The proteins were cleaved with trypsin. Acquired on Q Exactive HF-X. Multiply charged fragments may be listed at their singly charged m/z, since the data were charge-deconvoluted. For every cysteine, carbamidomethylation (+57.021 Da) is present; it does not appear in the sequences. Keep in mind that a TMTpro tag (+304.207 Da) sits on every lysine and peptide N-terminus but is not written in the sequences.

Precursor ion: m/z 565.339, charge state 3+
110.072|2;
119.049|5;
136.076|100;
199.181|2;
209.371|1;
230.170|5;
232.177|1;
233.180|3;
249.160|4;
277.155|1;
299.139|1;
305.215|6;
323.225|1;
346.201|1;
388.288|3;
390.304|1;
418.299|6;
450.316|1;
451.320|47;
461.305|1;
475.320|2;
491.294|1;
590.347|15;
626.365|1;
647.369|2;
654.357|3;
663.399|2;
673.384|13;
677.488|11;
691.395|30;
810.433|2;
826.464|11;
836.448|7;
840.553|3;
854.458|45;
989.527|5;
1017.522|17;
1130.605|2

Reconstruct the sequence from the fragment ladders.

The precursor, m/z 565.339 with charge state 3+, has neutral mass 1692.995 Da.

Start at 19.018 (water plus a proton) and follow the y series from the C-terminus:
y1 451.320: +432.302 = K(+304.21)
y3 677.488: +226.168 = perhaps L/I + L/I
y4 840.553: +163.065 = Y
Intact peptide (MH+) less the final y ion: 853.45 = unidentified residues

From the N-terminus, the b series, with one proton (1.007) as its origin:
b1 418.299: +417.292 = L/I with the terminal +304.21
b2 475.320: +57.021 = G
b3 590.347: +115.027 = D
b4 691.395: +101.048 = T
b5 854.458: +163.063 = Y
b6 1017.522: +163.064 = Y
b7 1130.605: +113.083 = L/I
(MH+ - H2O) less the final b ion: 545.39 = tentatively K(+304.21) + L/I, order unknown

Joining the ladders at b 1130.605 and y 451.320: 113.08 = L/I

Record: peptide LGDTYYLLK, matched; mass 1692.995 Da, calculated. Telling L from I takes more than these masses.

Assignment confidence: 0.99
Interpreted peaks: 136.076: imm Y | 451.320: y1 | 854.458: b5 | 691.395: b4 | 1017.522: b6 | 590.347: b3 | 673.384: b4-H2O | 677.488: y3 | 826.464: a5 | 836.448: b5-H2O | 418.299: b1 | 305.215: intact tag | 989.527: a6 | 249.160: int. YL-CO | 840.553: y4 | 1130.605: b7 | 475.320: b2 | 663.399: a4 | 277.155: int. YL | 390.304: a1